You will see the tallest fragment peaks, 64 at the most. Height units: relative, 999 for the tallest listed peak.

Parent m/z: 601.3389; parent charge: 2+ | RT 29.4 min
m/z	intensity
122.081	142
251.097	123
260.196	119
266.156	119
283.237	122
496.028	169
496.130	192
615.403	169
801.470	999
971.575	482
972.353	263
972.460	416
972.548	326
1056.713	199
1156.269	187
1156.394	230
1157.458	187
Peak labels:
- 260.196: y2
- 615.403: y5
- 801.470: y7
- 971.575: y9
ID: ETGLGEIEILK
Posterior probability: 90%
Other contenders: none found
Modified residues: none; Molecular formula: C53H92N12O19; Calculated monoisotopic mass: 1200.6602 Da; Precursor mass error: +2.6 ppm; Protein match: FtsJ cell division protein (SS50377_13400, V6LSC1); Species: Spironucleus salmonicida; Residues whose order the peaks leave open: E1-T2, G3-L4, G5-E6, I7-I9, L10-K11

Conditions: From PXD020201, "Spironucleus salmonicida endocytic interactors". The sample comes from Spironucleus salmonicida. Sample conditions: extract: native anti-HA co-immunoprecipitation eluate. Digestion was done with trypsin. Analysis was carried out on Orbitrap Fusion Lumos.